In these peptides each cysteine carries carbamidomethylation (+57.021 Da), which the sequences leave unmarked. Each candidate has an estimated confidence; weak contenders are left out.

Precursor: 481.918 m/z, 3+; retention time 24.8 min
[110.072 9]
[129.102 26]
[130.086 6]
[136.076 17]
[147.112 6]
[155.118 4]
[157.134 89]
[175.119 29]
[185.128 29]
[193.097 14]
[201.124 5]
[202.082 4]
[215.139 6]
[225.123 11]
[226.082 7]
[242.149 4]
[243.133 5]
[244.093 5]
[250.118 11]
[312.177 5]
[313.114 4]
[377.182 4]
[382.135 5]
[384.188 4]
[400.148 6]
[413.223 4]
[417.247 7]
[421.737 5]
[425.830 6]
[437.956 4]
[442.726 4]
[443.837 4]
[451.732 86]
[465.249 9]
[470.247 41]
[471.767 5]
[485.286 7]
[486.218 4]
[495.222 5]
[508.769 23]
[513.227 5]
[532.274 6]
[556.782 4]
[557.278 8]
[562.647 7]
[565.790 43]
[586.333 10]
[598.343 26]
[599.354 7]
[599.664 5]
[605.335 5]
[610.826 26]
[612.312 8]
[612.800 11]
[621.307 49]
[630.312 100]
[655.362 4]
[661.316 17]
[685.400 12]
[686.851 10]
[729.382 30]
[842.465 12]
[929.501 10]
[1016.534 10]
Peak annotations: 175.119 y1, 312.177 y2, 413.223 y3, 470.247 y4, 598.343 y5, 729.382 y6, 842.465 y7, 421.737 y7 2+, 929.501 y8, 465.249 y8 2+, 1016.534 y9, 508.769 y9 2+, 565.790 y10 2+, 630.312 y11 2+, 686.851 y12 2+, 185.128 b2, 556.782 y10-H2O 2+, 557.278 y10-NH3 2+, 621.307 y11-H2O 2+, 157.134 a2, 201.124 internal-SL, 202.082 internal-NS, 215.139 internal-LE-CO, 225.123 internal-LE-H2O, 226.082 internal-EN-H2O, 243.133 internal-LE, 244.093 internal-EN, 110.072 H immonium
Suggested sequence: ALENSSLMKGTHR 99%
PTMs: none
Theoretical neutral mass: 1442.7300 Da
Backbone bonds with an ion: 12 of 12
Organism: Homo sapiens

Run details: Sample species: Homo sapiens. Enzyme used for proteolysis: trypsin. The technique used to fragment the peptides was HCD.